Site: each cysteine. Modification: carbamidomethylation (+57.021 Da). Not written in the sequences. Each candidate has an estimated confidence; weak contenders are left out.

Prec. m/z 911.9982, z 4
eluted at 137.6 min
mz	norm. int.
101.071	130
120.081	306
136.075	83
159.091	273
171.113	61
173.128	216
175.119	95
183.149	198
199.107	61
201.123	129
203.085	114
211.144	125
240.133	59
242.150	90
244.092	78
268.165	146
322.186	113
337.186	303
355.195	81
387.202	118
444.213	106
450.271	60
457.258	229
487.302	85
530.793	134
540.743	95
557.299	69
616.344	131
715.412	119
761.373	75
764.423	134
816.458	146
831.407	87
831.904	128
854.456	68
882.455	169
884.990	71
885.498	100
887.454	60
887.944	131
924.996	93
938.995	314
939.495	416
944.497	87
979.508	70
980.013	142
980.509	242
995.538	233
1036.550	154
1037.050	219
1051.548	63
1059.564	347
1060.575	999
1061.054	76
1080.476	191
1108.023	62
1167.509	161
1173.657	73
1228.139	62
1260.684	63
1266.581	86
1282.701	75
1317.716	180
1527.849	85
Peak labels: {"y1 +R": 175.119, "y4 +LQA": 487.302, "y5 +E": 616.344, "y6 +V": 715.412, "y7 +T": 816.458, "y8²⁺ +P": 457.258, "y9 +F": 1060.575, "y9²⁺": 530.793, "y10 +I": 1173.657, "y11 +S": 1260.684, "y12 +G": 1317.716, "y14 +PL": 1527.849, "y14²⁺": 764.423, "y16²⁺ +IQ": 884.990, "b2 +AM": 203.085, "b9": 1051.548, "b16²⁺": 882.455, "b17²⁺ +L": 938.995, "b18²⁺ +I": 995.538, "b19²⁺ +Q": 1059.564, "b23-NH3²⁺": 1228.139, "internal-IG": 171.113, "internal-SI-CO": 173.128, "internal-PL-CO": 183.149, "internal-PT": 199.107, "internal-SI": 201.123, "internal-PL": 211.144, "internal-IQ": 242.150, "internal-PLG": 268.165, "internal-EKP-H2O": 337.186, "internal-EKP": 355.195, "immonium Q": 101.071, "immonium F": 120.081, "y16²⁺ iso1": 885.498, "b17²⁺ iso1": 939.495}
Proposed peptide: AMFPPHLEKPTLACIGLIQPLGSIFPTVELQAR (prob. 99%)
PTMs: only the fixed ones
Formula: C168H270N42O44S2
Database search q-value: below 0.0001
Protein match: Dimethylaniline monooxygenase [N-oxide-forming] 2 (Fmo2, Q8K2I3)
Protein positions: 355-387
Stretches of unproven order: A1-M2, F3-K9, P10-G16, P20-L21, L30-A32

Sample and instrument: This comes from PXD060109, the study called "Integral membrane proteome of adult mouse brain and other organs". The sample analysed here came from Mus musculus. Recorded for this sample: genotype: wild type; material: bladder; extract: integral membrane fraction (carbonate-extracted); time: adult. Digestion enzyme: trypsin.